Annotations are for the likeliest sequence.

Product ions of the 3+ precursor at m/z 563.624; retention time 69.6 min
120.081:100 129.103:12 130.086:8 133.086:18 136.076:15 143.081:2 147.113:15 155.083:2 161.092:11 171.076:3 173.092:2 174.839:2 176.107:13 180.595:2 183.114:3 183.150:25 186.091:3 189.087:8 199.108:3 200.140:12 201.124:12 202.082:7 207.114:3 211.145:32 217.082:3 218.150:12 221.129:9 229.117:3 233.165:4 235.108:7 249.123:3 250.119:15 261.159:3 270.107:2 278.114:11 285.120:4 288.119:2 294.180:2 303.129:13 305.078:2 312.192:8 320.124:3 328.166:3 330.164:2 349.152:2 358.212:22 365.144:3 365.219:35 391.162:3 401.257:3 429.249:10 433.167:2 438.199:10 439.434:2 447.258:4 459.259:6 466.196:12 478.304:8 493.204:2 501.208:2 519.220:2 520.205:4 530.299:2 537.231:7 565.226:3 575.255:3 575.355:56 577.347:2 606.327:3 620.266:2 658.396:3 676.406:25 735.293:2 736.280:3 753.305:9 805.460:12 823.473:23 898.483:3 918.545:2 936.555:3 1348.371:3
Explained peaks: 147.113 = y1 +K | 218.150 = y2 +A | 365.219 = y3 +F | 183.114 = y3(2+) | 478.304 = y4 +L | 575.355 = y5 +P | 676.406 = y6 +T | 823.473 = y7 +F | 936.555 = y8 +I | 189.087 = b2 +TS | 303.129 = b3 +N | 466.196 = b4 +Y | 537.231 = b5 +A | 753.305 = b7 +TD | 129.103 = y1-H2O | 130.086 = y1-NH3 | 200.140 = y2-H2O | 201.124 = y2-NH3 | 658.396 = y6-H2O | 805.460 = y7-H2O | 918.545 = y8-H2O | 171.076 = b2-H2O | 285.120 = b3-H2O | 519.220 = b5-H2O | 520.205 = b5-NH3 | 620.266 = b6-H2O | 735.293 = b7-H2O | 736.280 = b7-NH3 | 161.092 = a2 | 438.199 = a4 | 155.083 = internal-AT-H2O | 173.092 = internal-AT | 183.150 = internal-PL-CO | 199.108 = internal-TP | 202.082 = internal-SN | 207.114 = internal-YA-CO | 211.145 = internal-PL | 217.082 = internal-TD | 221.129 = internal-FT-CO | 229.117 = internal-DI | 233.165 = internal-IF-CO | 235.108 = internal-YA | 249.123 = internal-FT | 250.119 = internal-NY-CO | 261.159 = internal-IF | 270.107 = internal-ATD-H2O | 278.114 = internal-NY | 288.119 = internal-ATD | 294.180 = internal-TPL-H2O | 312.192 = internal-TPL | 330.164 = internal-TDI | 349.152 = internal-NYA | 358.212 = internal-PLF | 365.144 = internal-SNY | 429.249 = internal-PLFA | 459.259 = internal-IFTP | 120.081 = F immonium | 136.076 = Y immonium
Candidate sequences:
#1 TSNYATDIFTPLFAK, near certain, 99%
Modifications: none | Molecular formula: C79H117N17O24 | Intensity explained: 88% | From protein: Alanine--tRNA ligase (ALA1, A0A8S8ZG11) | Residues: 399-413 | Protein's organism: Sordaria macrospora | Observed mass: 1687.850 Da | Order taken from the database: T1-S2, T6-D7

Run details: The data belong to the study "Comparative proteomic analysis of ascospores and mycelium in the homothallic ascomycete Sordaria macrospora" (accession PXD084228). The origin of the sample is Sordaria macrospora. Conditions of this sample: genotype: wild type; medium: SWG medium. Peptides were produced with trypsin as the protease. Measured on Q Exactive HF (HCD).